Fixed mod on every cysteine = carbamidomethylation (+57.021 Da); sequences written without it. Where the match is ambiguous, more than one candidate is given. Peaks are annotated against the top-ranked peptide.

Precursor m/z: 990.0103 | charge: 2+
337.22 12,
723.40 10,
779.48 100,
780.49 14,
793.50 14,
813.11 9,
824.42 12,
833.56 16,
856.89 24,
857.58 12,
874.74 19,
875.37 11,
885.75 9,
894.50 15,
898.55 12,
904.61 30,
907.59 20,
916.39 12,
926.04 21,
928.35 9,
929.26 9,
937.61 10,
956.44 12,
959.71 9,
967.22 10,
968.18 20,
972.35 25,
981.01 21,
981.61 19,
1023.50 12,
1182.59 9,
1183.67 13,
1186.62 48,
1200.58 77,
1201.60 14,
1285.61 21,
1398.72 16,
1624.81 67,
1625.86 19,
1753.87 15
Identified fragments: y7 at 779.48 | y8 at 894.50 | y9 at 1023.50 | y10 at 1186.62 | y11 at 1285.61 | y12 at 1398.72 | y14 at 1624.81 | y14^2+ at 813.11 | y15 at 1753.87 | y16^2+ at 926.04 | b7 at 793.50 | b8 at 956.44 | b10 at 1200.58 | b16^2+ at 907.59 | b3-H2O at 337.22 | b10-H2O at 1182.59 | precursor-H2O^2+ at 981.01 | y7 isotope at 780.49 | b10 isotope at 1201.60 | y14 isotope at 1625.86
Candidate sequences:
- KPEPELVYEDLRGSVTF [secure]
Mods: none; Theoretical neutral mass: 1978.0048 Da; Precursor mass error: +0.7 ppm; Explained intensity: 65%; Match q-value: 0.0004; From protein: Polymeric immunoglobulin receptor (PIGR, P01833); Position in protein: 239-255; Protein's organism: Homo sapiens; Measured neutral mass: 1978.006 Da

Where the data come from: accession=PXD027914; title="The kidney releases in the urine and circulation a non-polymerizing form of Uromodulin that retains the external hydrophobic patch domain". Material from Homo sapiens was analysed. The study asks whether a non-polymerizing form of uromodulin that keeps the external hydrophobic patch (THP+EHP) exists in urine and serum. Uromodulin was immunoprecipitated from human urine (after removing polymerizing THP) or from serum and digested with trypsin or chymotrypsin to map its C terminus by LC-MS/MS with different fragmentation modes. Conditions of this sample: method: Orbitrap Fusion Lumos, chymotrypsin digest, CID. Enzyme used for proteolysis: chymotrypsin. Note that fragmentation was by CID. Fragment m/z values are accurate only to about 0.5.